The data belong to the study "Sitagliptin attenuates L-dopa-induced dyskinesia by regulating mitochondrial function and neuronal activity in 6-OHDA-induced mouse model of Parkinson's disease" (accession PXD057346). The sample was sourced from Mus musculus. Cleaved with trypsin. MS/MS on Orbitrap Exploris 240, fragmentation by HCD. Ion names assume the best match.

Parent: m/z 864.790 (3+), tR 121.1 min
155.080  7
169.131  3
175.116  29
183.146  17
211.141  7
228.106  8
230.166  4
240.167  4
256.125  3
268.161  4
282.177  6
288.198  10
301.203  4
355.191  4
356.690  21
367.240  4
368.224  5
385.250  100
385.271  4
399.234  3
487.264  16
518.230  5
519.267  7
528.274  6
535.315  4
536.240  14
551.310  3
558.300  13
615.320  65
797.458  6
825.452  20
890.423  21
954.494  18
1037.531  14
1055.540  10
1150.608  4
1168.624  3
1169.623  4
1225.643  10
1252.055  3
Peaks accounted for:
175.116,y1 +R
288.198,y2 +L
385.250,y3 +P
536.240,y4 +C[Trioxidation]
890.423,y8
301.203,b1 +[TMT6plex]-A
487.264,b3 +AD
558.300,b4 +A
615.320,b5 +G
825.452,b7 +PL
954.494,b8 +E
1055.540,b9 +T
1168.624,b10 +L
1225.643,b11 +G
367.240,y3-H2O
368.224,y3-NH3
518.230,y4-H2O
1037.531,b9-H2O
1150.608,b10-H2O
797.458,a7
155.080,internal-GP
183.146,internal-PL-CO
211.141,internal-PL
256.125,internal-PSA
268.161,internal-GPL
282.177,internal-PLA
355.191,internal-VPSA
551.310,internal-PVPSAV
230.166,cleaved tag
1169.623,b10 iso1
Top candidate: [TMT6plex]-AADAGPLETLGPLAPVPSAVC[Trioxidation]PLR 90%
Modified residues: a TMT 6/10/11-plex tag on the N-terminus and trioxidation on C21
Elemental formula: C111[13C]4H191N28[15N]O36S
Monoisotopic mass: 2591.3832 Da
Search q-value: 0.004
Protein match: E3 ubiquitin-protein ligase TRIM65 (Trim65, Q8BFW4)
Residues the ladder does not order: A2-D3, P6-L7, P12-V16, P17-V20